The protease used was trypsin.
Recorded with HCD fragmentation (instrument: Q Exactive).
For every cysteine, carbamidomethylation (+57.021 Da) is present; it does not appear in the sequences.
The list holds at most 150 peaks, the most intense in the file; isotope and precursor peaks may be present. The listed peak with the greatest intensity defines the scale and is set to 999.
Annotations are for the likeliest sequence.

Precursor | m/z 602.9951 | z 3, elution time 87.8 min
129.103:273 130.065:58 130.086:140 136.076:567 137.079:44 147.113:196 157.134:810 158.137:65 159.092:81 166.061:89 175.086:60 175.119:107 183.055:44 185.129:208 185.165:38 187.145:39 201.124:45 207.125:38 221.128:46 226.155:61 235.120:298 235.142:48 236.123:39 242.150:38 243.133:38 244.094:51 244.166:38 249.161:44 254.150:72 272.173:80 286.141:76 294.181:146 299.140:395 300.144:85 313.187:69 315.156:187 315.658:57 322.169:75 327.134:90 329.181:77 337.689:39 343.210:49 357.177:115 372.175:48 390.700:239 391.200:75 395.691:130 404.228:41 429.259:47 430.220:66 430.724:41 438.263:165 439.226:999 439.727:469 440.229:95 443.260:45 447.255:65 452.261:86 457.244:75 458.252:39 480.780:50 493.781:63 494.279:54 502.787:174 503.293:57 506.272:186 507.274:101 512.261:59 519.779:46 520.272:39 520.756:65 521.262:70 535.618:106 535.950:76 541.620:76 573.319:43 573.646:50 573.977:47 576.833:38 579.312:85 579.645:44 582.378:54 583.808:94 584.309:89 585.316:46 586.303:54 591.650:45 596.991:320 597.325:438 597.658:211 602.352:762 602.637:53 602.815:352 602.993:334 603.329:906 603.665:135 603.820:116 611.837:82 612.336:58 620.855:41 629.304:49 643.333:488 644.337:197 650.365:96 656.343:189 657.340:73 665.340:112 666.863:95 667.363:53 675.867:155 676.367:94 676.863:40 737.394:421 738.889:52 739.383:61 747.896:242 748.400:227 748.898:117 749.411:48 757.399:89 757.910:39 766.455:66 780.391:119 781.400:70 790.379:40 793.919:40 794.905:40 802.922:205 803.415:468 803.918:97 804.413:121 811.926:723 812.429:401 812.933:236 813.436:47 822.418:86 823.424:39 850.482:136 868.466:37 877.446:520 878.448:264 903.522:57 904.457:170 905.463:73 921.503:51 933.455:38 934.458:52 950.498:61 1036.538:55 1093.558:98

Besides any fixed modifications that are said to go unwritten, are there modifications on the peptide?
Nope.

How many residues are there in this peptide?
Residues: 15.

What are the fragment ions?
mz,ion
147.113,y1 +K
294.181,y2 +F
457.244,y3 +Y
656.343,y5 +AQ
803.415,y6 +F
904.457,y7 +T
521.262,y8++ +H
747.896,y12++
811.926,y13++ +Q
541.620,y13+++
868.466,y14++ +I
579.312,y14+++
185.129,b2 +AI
313.187,b3 +Q
582.378,b5 +LR
766.455,b7 +PS
903.522,b8 +H
452.261,b8++
502.787,b9++ +T
611.837,b11++ +FA
675.867,b12++ +Q
757.399,b13++ +Y
129.103,y1-H2O
130.086,y1-NH3
512.261,y8-H2O++
738.889,y12-H2O++
739.383,y12-NH3++
802.922,y13-H2O++
443.260,b8-H2O++
493.781,b9-H2O++
666.863,b12-H2O++
822.418,b14-NH3++
157.134,a2
596.991,parent-H2O+++
597.325,parent-NH3+++
602.993,parent+++
242.150,int(IQ)
136.076,imm. Y
137.079,imm. Y iso1
158.137,a2 iso1
494.279,b9-H2O++ iso1
579.645,y14+++ iso1
597.658,parent-NH3+++ iso1
612.336,b11++ iso1
657.340,y5 iso1
667.363,b12-H2O++ iso1
676.367,b12++ iso1
676.863,b12++ iso2
748.400,y12++ iso1
748.898,y12++ iso2
804.413,y6 iso1
812.429,y13++ iso1
812.933,y13++ iso2
813.436,y13++ iso3
905.463,y7 iso1

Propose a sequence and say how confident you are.
#1 AIQLRPSHTFAQYFK (0.99)
Likely also present: IGDAISFVTQR [z=2] - y1 175.119, b3 286.141, b4 357.177, y3 404.228, y4 503.293, y5 650.365, y6 737.394, y7 850.482, y9 1036.538, y10 1093.558